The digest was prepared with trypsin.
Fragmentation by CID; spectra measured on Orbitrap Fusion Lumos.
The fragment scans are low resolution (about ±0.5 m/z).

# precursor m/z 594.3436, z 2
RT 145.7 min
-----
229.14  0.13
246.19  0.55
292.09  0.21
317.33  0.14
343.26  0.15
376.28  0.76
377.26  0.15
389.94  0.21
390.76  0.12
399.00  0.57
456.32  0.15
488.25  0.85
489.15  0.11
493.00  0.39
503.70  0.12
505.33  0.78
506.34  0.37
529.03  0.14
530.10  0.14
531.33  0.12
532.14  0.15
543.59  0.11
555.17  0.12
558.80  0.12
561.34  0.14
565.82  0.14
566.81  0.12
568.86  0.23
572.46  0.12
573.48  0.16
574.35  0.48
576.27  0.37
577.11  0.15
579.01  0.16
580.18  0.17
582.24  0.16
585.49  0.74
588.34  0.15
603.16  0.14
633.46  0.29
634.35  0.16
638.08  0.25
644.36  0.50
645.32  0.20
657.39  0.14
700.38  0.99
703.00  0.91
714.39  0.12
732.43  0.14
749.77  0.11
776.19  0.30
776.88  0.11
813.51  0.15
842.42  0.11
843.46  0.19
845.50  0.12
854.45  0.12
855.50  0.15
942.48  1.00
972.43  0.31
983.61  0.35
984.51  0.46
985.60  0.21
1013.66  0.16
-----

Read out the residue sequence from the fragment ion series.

The neutral mass of the precursor (m/z 594.3436, 2+) is 1186.673 Da.

y-ion series, C-terminus onward, starting at 19.018 (water plus a proton):
y2 246.19: +227.17 = tentatively A + R, or L/I + N, or Q + V, order unknown
y4 488.25: +242.06 = tentatively E + L/I, or N + Q, order unknown
y5 603.16: +114.91 = D
y6 732.43: +129.27 = E
y7 845.50: +113.07 = L/I
Taking the last y ion from MH+ leaves 342.18 = L/I with the terminal +229.16

Here is the b series, read from the N-terminus and starting from a proton (1.007):
b1 343.26: +342.25 = L/I with the terminal +229.16
b2 456.32: +113.06 = L/I
b4 700.38: +244.06 = tentatively D + E, or F + P, or L/I + M, or M(+15.99) + P, order unknown
b5 813.51: +113.13 = L/I
b6 942.48: +128.97 = E
b7 1013.66: +71.18 = A
Delta mass, final b ion to full peptide (MH+ minus water): 156.01 = R

This spectrum was matched to (+229.16)-LIEDLEAR, which has a computed mass of 1186.676 Da. The masses do not tell L from I, so that choice is not read from the ladders.

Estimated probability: 99%
Assigned peaks: 229.14 [y2-NH3], 246.19 [y2], 343.26 [b1], 456.32 [b2], 488.25 [y4], 489.15 [y4 isotope], 585.49 [prec-H2O 2+], 603.16 [y5], 700.38 [b4], 732.43 [y6], 813.51 [b5], 845.50 [y7], 942.48 [b6], 1013.66 [b7]